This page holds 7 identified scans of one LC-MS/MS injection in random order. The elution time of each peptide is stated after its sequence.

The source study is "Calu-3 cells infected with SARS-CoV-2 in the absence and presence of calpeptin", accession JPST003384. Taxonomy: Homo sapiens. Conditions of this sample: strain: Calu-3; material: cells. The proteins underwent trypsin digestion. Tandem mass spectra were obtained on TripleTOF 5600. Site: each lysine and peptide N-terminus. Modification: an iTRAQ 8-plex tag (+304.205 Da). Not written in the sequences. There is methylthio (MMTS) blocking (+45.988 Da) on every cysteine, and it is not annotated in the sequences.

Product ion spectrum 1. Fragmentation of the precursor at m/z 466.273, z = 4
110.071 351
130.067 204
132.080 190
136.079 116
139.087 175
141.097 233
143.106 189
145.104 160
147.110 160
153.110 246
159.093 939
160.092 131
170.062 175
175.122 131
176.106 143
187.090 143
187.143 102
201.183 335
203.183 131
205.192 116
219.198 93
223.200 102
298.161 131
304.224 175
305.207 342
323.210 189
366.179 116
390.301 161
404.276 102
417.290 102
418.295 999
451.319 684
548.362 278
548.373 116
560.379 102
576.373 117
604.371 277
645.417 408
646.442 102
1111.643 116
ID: LWFTLDHPPK
Assignment confidence: almost certain, 99%
Also possible: nothing close
Marked peaks:
110.071 → imm H
159.093 → imm W
323.210 → y3++
366.179 → LDH internal
390.301 → a1
418.295 → b1
451.319 → y1
548.373 → y2
576.373 → a2
604.371 → b2
645.417 → y3
1111.643 → y7
Retention time: 47.0 min

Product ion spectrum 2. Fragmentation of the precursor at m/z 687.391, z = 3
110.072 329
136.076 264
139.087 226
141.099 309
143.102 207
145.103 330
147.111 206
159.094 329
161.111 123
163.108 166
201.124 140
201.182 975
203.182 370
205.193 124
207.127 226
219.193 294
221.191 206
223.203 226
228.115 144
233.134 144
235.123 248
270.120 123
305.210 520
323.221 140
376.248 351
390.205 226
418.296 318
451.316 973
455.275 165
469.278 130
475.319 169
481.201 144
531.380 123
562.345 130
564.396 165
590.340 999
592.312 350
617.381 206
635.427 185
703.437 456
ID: AVDIPHMDIEALK
Assignment confidence: almost certain, 99%
Also possible: nothing close
Marked peaks:
110.072 → imm H
305.210 → tag ion
376.248 → b1
451.316 → y1
469.278 → b6++
475.319 → b2
562.345 → a3
564.396 → y2
590.340 → b3
592.312 → b8++
635.427 → y3
703.437 → b4
Retention time: 46.7 min

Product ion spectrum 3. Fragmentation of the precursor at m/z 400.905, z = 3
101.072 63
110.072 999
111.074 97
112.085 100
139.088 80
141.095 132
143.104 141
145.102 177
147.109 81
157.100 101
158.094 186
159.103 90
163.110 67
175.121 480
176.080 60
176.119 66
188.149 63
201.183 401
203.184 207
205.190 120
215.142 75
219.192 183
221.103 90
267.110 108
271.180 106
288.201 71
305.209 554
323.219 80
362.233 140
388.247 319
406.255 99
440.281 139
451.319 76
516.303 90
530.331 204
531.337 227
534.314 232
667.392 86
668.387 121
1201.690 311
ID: TQHEILR
Assignment confidence: almost certain, 98%
Also possible: nothing close
Marked peaks:
101.072 → imm Q
110.072 → imm H
111.074 → imm H iso1
112.085 → imm R-NH3
158.094 → y1-NH3
175.121 → y1
271.180 → y2-NH3
288.201 → y2
406.255 → b1
516.303 → b2-H2O
530.331 → y4
534.314 → b2
667.392 → y5
Retention time: 22.8 min

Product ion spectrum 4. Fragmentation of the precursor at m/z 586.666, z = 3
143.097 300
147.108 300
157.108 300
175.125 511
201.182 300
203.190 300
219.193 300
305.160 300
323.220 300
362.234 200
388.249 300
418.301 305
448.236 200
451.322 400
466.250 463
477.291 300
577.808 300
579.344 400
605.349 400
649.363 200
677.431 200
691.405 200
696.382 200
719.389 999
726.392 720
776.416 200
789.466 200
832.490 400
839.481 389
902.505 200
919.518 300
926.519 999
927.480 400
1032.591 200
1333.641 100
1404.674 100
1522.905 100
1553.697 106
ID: TAQNLSIFLGSFR
Assignment confidence: almost certain, 99%
Also possible: nothing close
Marked peaks:
157.108 → y1-H2O
305.160 → y2-NH3
448.236 → y4-H2O
477.291 → b2
605.349 → b3
691.405 → a4
719.389 → b4
726.392 → y6
832.490 → b5
839.481 → y7
902.505 → b6-NH3
919.518 → b6
926.519 → y8
1032.591 → b7
Retention time: 55.7 min

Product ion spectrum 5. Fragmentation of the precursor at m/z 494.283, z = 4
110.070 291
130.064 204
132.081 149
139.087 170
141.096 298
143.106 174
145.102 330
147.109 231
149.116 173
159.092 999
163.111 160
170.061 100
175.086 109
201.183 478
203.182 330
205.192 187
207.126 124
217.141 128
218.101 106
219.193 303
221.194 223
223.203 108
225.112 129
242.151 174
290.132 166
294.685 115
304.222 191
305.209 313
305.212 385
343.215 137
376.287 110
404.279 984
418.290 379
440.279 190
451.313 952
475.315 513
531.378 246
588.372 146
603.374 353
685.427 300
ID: VAQWMIQQPHK
Assignment confidence: almost certain, 99%
Also possible: nothing close
Marked peaks:
110.070 → imm H
159.092 → imm W
294.685 → y2++
305.209 → tag ion
343.215 → y3++
376.287 → a1
404.279 → b1
451.313 → y1
475.315 → b2
588.372 → y2
603.374 → b3
685.427 → y3
Retention time: 41.2 min

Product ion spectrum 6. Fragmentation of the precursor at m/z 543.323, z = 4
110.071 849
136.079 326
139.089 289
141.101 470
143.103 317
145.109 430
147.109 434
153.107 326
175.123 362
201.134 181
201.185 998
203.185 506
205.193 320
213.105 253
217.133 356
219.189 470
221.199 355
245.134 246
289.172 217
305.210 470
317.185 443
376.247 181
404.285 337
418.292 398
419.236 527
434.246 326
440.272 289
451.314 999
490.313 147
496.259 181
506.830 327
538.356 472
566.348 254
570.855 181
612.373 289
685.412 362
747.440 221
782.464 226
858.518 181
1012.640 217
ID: IRPVIEQTFPFSK
Assignment confidence: almost certain, 99%
Also possible: nothing close
Marked peaks:
305.210 → tag ion
418.292 → b1
451.314 → y1
506.830 → b6++
538.356 → y2
570.855 → b7++
612.373 → b8-H2O++
685.412 → y3
782.464 → y4
1012.640 → b6
Retention time: 46.2 min

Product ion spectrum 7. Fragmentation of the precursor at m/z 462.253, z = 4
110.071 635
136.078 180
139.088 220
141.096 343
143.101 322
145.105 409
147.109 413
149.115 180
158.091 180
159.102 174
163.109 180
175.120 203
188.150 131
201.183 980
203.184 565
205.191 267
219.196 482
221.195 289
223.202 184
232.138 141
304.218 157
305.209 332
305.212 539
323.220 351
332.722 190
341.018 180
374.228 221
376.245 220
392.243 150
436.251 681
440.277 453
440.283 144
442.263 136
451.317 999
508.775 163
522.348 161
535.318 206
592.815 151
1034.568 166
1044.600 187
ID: MVQFEENGRK
Assignment confidence: highly likely, 90%
Also possible: nothing close
Marked peaks:
305.212 → tag ion
332.722 → y3++
436.251 → b1
451.317 → y1
535.318 → b2
Retention time: 33.2 min